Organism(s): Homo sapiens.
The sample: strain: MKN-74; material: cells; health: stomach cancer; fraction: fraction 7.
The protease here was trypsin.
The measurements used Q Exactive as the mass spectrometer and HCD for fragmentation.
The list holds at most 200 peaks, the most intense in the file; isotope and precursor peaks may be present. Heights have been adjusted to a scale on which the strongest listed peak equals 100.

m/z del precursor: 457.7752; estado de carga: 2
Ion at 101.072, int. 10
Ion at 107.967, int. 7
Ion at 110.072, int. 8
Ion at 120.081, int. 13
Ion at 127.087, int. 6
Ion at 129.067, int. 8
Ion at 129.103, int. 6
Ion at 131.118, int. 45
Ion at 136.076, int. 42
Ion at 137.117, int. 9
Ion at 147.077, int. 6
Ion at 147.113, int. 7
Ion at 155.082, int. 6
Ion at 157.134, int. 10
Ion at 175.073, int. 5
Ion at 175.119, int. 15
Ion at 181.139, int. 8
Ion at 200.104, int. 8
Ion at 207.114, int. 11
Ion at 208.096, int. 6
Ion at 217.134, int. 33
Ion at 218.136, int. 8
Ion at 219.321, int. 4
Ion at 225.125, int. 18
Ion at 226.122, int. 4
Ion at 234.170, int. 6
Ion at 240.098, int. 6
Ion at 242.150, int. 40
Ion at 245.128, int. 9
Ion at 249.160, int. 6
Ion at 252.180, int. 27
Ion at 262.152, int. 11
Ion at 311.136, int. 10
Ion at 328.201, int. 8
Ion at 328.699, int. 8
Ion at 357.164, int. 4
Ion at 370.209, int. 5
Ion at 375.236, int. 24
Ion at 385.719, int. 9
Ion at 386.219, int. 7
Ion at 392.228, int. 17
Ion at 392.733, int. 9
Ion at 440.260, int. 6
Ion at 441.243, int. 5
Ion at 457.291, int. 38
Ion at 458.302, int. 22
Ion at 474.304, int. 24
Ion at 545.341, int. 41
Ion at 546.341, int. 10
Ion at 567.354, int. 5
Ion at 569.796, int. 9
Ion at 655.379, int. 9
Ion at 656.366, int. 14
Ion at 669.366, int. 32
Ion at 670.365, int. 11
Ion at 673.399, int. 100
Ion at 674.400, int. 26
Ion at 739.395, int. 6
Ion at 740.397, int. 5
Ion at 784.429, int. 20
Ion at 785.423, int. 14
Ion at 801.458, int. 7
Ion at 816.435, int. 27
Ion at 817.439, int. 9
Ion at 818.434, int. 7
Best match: LQQAVLSR 0.99
Error: +1.5 ppm; Bond coverage: 7 of 7; Measured neutral mass: 913.536 Da
What each peak is: 101.072: immonium Q, 175.119: y1, 200.104: int(QA), 225.125: b2-NH3, 242.150: b2, 245.128: y2-NH3, 262.152: y2, 328.201: y6-H2O 2+, 370.209: b3, 375.236: y3, 392.228: y7-H2O 2+, 392.733: y7-H2O 2+ iso1, 441.243: b4, 474.304: y4, 545.341: y5, 546.341: y5 iso1, 673.399: y6, 674.400: y6 iso1, 784.429: y7-NH3, 801.458: y7